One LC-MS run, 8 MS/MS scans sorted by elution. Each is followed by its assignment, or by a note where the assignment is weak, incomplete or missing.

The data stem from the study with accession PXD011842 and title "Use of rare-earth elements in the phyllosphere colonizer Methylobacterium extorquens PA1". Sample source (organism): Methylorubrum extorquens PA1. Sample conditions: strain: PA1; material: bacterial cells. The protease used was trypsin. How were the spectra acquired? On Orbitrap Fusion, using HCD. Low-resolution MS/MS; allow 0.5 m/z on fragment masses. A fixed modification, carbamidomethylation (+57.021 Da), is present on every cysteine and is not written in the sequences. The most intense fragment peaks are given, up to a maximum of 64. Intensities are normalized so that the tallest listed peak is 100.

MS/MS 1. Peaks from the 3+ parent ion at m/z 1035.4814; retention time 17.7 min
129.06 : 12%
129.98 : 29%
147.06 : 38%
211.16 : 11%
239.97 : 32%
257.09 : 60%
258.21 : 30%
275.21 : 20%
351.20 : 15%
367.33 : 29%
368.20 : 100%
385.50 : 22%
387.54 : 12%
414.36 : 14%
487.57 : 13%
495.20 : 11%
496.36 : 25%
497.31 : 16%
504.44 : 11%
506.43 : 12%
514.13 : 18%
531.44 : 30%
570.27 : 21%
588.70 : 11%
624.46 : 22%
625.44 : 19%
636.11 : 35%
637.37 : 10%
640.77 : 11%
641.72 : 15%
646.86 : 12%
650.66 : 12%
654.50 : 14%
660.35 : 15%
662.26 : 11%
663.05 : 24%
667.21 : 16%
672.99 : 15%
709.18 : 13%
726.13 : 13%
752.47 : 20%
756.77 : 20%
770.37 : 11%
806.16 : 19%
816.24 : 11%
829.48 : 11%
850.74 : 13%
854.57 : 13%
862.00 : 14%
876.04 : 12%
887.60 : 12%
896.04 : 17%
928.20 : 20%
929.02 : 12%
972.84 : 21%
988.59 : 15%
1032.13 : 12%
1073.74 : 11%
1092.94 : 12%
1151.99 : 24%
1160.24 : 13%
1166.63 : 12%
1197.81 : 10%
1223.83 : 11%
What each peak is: nothing assigned
Putative IDs: not identified
Observed mass: 3103.422 Da

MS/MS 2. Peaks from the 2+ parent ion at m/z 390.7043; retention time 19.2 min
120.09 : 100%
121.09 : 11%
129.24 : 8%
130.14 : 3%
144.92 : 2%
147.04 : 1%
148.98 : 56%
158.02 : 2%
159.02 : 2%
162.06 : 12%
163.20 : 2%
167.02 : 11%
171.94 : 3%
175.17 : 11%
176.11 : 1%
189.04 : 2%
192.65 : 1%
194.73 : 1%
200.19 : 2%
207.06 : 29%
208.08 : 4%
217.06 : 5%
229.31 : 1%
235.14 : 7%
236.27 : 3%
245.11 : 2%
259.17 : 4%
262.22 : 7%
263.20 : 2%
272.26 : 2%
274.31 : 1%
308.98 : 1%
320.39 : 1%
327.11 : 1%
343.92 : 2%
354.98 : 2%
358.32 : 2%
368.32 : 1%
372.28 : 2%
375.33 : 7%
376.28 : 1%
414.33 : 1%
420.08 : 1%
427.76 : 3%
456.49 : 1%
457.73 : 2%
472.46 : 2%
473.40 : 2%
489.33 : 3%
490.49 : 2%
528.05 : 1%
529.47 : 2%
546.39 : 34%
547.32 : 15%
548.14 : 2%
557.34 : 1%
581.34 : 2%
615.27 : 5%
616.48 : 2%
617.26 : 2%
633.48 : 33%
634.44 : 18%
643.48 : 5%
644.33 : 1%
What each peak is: y5 (546.39) | y6 (633.48) | a2 (207.06) | y5 13C (547.32) | y1 (175.17) | y2 (262.22) | y3 (375.33) | b2 (235.14) | b2-H2O (217.06) | y4 (489.33) | y3 13C (376.28)
Putative IDs:
1) FSGNISR (98%)
PTMs: none
Calculated monoisotopic mass: 779.3926 Da
Explained intensity: 33%
Protein: Two component, sigma54 specific, transcriptional regulator, Fis family (Mchl_3050, B7KRF2)
Position in protein: 427-433
Species: Methylorubrum extorquens
Observed mass: 779.394 Da
Residues the ladder does not order: none

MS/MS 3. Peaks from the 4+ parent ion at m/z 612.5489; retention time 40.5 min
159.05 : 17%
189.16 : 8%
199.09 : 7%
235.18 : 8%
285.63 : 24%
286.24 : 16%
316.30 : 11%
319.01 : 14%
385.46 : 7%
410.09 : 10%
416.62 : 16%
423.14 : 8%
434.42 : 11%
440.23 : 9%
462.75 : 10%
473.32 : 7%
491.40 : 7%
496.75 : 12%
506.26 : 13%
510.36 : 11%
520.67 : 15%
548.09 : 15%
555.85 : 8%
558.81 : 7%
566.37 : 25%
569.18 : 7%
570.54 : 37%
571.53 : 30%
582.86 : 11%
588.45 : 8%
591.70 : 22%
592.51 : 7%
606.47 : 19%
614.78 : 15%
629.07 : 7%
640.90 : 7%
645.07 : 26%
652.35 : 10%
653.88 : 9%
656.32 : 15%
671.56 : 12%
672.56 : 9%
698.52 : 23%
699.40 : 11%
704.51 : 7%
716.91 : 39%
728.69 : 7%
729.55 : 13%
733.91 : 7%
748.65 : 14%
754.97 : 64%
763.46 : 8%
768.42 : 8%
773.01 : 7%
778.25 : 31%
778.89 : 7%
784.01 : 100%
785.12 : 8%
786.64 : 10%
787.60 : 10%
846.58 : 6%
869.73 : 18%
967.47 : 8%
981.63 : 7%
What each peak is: nothing assigned
Putative IDs: none found
Observed mass: 2446.166 Da

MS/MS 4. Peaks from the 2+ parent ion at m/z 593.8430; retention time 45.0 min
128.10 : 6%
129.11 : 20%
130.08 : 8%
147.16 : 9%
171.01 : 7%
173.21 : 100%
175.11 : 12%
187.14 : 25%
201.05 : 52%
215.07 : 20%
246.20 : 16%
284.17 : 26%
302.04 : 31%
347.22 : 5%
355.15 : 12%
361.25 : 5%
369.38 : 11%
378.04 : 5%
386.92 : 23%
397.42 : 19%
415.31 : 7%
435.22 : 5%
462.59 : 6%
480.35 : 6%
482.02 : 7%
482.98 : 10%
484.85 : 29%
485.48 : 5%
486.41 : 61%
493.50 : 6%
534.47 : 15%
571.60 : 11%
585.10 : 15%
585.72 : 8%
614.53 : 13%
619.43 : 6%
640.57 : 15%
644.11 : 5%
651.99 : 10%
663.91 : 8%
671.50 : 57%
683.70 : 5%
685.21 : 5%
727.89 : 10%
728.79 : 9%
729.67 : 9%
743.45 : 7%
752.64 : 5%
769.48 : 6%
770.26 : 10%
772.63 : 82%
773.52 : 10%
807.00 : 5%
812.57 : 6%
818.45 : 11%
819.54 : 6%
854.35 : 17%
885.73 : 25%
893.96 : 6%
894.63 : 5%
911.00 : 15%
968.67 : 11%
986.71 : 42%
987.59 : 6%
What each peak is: a2 (173.21) | y7 (772.63) | y4 (486.41) | y6 (671.50) | b2 (201.05) | y9 (986.71) | b3 (302.04) | b3-H2O (284.17) | y8 (885.73) | y7^2 (386.92) | b4-H2O (397.42) | precursor-H2O^2 (585.10) | y5 (614.53) | y1 (175.11) | y9-H2O (968.67) | y7 13C (773.52) | b4 (415.31) | y9 13C (987.59)
Putative IDs:
1) TVTLTGQPTLR (95%)
PTMs: none
Calculated monoisotopic mass: 1185.6717 Da
Explained intensity: 57%
Protein: 3-phosphoshikimate 1-carboxyvinyltransferase (aroA, B7KZL6)
Position in protein: 229-239
Species: Methylorubrum extorquens
Observed mass: 1185.671 Da
Residues the ladder does not order: T1-V2, P8-L10

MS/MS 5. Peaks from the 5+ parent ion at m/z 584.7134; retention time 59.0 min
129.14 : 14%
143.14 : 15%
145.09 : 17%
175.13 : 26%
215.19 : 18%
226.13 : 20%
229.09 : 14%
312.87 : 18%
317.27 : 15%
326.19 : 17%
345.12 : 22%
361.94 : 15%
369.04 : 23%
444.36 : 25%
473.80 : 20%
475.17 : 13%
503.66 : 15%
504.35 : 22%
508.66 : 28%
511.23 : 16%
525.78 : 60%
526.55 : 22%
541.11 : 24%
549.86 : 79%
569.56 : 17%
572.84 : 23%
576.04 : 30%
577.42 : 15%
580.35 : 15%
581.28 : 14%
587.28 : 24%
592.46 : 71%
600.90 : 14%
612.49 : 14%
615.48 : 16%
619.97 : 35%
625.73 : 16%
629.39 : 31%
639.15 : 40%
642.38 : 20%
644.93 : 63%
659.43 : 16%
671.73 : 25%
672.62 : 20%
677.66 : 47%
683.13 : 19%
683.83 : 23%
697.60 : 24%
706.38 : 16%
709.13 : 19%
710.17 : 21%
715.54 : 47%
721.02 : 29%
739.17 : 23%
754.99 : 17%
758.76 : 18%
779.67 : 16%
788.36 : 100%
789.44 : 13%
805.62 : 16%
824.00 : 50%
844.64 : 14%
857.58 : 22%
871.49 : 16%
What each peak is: nothing assigned
Putative IDs: not identified
Observed mass: 2918.531 Da

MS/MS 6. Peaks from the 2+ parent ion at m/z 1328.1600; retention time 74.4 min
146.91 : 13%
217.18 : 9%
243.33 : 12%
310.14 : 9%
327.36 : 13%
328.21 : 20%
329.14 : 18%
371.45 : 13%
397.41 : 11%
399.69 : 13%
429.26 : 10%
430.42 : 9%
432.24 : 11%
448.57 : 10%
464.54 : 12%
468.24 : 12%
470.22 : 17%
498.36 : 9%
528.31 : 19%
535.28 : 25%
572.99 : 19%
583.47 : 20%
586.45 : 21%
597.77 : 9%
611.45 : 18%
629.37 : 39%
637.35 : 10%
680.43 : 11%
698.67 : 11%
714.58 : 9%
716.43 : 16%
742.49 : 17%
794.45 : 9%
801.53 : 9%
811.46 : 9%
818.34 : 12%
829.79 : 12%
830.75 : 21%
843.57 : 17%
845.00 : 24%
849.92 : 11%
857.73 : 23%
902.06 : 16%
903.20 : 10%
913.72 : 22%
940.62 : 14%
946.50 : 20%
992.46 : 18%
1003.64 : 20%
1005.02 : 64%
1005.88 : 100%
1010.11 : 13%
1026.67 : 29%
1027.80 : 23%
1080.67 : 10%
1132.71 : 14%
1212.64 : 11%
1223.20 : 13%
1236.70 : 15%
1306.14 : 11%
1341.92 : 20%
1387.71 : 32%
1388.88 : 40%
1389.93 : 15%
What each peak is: nothing assigned
Putative IDs: no reliable match
Observed mass: 2654.305 Da

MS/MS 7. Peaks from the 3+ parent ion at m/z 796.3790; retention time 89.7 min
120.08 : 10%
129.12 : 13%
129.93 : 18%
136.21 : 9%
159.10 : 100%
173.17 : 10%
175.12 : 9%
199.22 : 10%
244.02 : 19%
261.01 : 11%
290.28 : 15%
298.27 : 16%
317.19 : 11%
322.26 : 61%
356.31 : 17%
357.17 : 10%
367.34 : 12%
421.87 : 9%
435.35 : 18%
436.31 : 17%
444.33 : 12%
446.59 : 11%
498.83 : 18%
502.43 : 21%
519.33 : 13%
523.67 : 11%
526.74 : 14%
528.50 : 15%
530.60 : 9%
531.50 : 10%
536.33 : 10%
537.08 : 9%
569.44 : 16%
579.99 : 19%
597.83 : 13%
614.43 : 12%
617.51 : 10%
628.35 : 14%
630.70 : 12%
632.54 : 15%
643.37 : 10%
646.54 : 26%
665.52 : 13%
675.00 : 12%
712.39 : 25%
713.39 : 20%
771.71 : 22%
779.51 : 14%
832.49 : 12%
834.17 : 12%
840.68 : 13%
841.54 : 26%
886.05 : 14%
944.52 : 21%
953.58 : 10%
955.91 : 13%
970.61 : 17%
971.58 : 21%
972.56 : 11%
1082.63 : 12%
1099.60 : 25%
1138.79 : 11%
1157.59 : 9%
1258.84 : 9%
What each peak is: imm W (159.10) | y2 (322.26) | y6 (841.54) | b6 (646.54) | y5 (712.39) | y8 (1099.60) | b9 (971.58) | y3 (435.35) | y7 (970.61) | b9 13C (972.56) | a2 (173.17) | b9-H2O or y7-NH3 (953.58) | imm F (120.08) | y1 (175.12) | b10 (1157.59) | imm Y (136.21)
Putative IDs:
1) SIKTDTPVEWMEEENYLFR (99%)
PTMs: none
Calculated monoisotopic mass: 2386.1151 Da
Explained intensity: 37%
Protein: Methionine--tRNA ligase (metG, A0AAX3WCV8)
Position in protein: 155-173
Species: Methylorubrum extorquens
Observed mass: 2386.115 Da
Residues the ladder does not order: S1-T6, P7-E9, N15-Y16

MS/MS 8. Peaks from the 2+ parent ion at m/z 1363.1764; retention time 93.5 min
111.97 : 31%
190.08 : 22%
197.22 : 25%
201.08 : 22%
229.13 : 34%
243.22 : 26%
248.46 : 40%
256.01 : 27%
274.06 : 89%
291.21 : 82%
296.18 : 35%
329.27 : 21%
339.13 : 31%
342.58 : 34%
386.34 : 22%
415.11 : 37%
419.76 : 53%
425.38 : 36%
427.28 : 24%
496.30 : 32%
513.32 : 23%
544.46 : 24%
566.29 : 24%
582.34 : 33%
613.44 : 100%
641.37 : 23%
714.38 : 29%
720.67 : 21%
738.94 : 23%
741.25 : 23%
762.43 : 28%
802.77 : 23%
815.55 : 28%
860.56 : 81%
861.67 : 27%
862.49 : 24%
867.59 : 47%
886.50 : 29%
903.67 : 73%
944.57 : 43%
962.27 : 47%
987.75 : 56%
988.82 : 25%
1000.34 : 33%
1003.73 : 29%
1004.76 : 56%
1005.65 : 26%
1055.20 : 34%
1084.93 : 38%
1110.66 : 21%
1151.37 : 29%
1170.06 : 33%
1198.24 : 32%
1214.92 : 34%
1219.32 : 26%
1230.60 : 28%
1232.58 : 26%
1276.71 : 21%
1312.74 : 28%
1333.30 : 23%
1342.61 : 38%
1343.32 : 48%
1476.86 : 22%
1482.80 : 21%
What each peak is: nothing assigned
Putative IDs: unknown
Observed mass: 2724.338 Da